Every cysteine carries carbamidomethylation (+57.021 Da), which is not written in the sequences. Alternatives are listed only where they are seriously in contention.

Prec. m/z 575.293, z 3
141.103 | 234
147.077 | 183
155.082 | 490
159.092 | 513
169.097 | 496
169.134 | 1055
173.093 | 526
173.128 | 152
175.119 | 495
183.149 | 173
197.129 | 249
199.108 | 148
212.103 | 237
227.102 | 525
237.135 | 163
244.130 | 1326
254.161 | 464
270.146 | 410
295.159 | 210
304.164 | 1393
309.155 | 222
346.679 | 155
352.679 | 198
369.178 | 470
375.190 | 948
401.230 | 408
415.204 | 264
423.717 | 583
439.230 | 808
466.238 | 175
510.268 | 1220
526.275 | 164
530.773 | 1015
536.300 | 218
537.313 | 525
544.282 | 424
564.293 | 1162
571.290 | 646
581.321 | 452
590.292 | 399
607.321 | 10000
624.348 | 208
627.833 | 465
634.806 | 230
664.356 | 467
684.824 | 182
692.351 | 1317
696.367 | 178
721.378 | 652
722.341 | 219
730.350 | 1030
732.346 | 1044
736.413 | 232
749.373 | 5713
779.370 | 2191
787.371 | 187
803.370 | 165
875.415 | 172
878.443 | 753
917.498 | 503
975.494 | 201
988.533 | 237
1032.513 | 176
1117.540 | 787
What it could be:
#1 RPFYQGPVGDPATYR	0.99
Modified residues: none; Molecular formula: C79H114N22O22; Matched intensity: 77%; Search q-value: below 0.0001; Source protein: Matrix metalloproteinase-25 (Mmp25, Q3U435); Protein positions: 306-320; Taxon: Mus musculus; Precursor neutral mass: 1722.857 Da; Residues whose order the peaks leave open: R1-P2, T13-Y14
Labelled peaks: 175.119 is y_1, 439.230 is y_3, 510.268 is y_4, 607.321 is y_5, 304.164 is y_5^2+, 722.341 is y_6, 779.370 is y_7, 878.443 is y_8, 975.494 is y_9, 1032.513 is y_10, 254.161 is b_2, 401.230 is b_3, 564.293 is b_4, 692.351 is b_5, 346.679 is b_5^2+, 749.373 is b_6, 375.190 is b_6^2+, 423.717 is b_7^2+, 1117.540 is b_10, 590.292 is y_5-17, 295.159 is y_5-18^2+, 237.135 is b_2-17, 732.346 is b_6-17, 415.204 is b_7-17^2+, 634.806 is b_12-17^2+, 536.300 is a_4, 664.356 is a_5, 721.378 is a_6, 141.103 is internal-PA-28, 155.082 is internal-GP, 169.097 is internal-PA, 169.134 is internal-PV-28, 173.093 is internal-AT, 197.129 is internal-PV, 270.146 is internal-PAT, 369.178 is internal-PVGD

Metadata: Sample preparation did not include digestion with a protease. Note that the instrument was Q Exactive.